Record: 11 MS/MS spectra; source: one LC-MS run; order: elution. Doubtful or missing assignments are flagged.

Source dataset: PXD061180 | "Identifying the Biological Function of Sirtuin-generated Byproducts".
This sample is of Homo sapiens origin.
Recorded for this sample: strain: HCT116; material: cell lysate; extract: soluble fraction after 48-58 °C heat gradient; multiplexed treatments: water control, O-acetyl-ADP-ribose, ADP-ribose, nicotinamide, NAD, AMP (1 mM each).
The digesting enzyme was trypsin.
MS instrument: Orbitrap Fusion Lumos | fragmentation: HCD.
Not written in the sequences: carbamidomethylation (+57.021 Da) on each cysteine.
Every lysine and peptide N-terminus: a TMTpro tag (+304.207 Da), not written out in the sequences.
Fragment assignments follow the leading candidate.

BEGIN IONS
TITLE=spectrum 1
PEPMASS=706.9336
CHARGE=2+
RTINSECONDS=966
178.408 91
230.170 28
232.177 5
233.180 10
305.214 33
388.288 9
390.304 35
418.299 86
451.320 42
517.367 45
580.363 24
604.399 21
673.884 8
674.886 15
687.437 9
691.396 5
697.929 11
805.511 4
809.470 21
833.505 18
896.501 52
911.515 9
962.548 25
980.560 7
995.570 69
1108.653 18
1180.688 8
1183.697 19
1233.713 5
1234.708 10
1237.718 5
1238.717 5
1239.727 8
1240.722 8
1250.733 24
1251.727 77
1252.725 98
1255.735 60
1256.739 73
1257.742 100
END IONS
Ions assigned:
451.320 y1
580.363 y2
809.470 y4
896.501 y5
995.570 y6
418.299 b1
517.367 b2
604.399 b3
833.505 b5
962.548 b6
691.396 y3-NH3
687.437 b4-H2O
390.304 a1
805.511 a5
697.929 precursor-H2O^2+
305.214 tag ion
Proposed sequence: IVSTQEK, probability 0.75

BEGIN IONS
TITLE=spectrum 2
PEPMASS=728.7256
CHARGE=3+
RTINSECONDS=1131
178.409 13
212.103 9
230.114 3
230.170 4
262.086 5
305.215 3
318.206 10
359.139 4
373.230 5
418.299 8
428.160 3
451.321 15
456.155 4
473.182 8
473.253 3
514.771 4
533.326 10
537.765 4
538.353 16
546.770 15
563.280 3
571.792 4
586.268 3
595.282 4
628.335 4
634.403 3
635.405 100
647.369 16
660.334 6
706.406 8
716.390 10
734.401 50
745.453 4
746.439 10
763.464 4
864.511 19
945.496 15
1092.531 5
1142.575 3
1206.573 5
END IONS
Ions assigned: -
Proposed sequence: unknown

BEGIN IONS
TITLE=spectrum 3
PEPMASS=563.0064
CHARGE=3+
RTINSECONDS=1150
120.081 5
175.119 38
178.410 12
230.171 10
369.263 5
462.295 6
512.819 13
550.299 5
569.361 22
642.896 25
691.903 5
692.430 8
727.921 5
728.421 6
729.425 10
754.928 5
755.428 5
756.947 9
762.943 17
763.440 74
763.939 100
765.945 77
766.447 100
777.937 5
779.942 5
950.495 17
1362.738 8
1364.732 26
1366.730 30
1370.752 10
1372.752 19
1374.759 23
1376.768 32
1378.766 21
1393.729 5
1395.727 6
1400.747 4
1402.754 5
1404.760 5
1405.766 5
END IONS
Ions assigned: -
Proposed sequence: unidentified

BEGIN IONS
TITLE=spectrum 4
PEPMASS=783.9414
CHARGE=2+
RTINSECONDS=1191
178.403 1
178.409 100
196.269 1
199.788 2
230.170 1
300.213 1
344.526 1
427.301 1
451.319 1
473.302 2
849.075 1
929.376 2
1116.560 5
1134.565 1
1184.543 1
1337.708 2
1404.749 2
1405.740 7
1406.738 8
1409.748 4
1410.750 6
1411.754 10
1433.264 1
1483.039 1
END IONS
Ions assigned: -
Proposed sequence: unidentified

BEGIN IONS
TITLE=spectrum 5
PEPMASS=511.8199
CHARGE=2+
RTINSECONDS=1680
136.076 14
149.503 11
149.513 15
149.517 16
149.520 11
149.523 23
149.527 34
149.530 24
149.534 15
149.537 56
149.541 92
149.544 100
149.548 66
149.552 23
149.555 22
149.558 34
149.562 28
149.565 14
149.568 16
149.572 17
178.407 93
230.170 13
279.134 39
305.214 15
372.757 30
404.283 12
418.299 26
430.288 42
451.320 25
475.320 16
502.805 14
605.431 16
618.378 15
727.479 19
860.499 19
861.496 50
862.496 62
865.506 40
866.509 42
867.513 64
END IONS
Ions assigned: -
Proposed sequence: no confident match

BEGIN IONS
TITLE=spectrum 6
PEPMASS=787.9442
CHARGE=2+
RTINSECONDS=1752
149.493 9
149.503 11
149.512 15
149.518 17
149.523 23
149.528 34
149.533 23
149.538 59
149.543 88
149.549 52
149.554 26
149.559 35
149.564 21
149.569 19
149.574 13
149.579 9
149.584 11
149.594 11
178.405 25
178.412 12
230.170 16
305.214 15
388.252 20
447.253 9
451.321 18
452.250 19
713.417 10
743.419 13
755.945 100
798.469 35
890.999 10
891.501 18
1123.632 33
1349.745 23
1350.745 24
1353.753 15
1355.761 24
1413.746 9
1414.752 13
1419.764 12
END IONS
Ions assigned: -
Proposed sequence: unidentified

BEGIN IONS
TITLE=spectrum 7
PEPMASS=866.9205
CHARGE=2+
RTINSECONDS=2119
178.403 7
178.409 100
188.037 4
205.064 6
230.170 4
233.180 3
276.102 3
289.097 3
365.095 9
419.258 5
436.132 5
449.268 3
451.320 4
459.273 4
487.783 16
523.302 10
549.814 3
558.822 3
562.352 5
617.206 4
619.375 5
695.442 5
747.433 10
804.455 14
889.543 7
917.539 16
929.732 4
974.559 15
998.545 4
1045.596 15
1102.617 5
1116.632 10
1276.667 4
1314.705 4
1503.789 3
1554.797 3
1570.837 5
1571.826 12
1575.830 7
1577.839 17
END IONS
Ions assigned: -
Proposed sequence: unknown

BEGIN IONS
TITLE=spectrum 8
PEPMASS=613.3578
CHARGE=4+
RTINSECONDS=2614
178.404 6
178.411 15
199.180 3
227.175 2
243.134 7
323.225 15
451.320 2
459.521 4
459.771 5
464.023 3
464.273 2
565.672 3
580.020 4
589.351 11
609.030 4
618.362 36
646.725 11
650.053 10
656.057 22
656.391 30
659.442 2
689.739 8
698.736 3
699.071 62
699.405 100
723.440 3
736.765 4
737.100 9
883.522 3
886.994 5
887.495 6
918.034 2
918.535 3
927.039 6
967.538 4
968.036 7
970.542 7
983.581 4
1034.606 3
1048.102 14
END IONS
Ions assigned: -
Proposed sequence: no peptide assigned

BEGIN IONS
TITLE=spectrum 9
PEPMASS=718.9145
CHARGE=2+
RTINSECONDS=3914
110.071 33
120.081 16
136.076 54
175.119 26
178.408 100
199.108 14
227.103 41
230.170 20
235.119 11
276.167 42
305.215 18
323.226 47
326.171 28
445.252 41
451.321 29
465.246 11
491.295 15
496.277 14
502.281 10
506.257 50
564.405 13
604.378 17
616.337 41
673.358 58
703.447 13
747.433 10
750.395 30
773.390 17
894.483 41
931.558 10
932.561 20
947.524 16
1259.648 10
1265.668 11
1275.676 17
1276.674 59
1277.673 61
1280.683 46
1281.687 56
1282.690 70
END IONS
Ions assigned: -
Proposed sequence: no peptide assigned

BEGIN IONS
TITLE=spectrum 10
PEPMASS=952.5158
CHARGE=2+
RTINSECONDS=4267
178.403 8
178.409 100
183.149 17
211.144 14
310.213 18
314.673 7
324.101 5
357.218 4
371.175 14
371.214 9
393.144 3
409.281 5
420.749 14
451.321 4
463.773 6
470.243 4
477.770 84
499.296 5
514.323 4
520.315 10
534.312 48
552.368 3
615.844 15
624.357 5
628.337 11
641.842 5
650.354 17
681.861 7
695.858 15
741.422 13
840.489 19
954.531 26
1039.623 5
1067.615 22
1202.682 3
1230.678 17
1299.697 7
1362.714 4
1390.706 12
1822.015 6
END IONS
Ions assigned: -
Proposed sequence: unknown

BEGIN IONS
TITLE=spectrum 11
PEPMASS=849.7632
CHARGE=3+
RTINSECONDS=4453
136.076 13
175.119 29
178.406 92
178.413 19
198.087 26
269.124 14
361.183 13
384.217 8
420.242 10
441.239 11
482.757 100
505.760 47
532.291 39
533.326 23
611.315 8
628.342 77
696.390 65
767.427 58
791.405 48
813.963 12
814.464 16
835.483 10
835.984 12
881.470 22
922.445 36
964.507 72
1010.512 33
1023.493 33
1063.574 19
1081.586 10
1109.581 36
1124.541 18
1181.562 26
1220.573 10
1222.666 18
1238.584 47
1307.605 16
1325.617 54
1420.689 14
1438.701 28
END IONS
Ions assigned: -
Proposed sequence: none found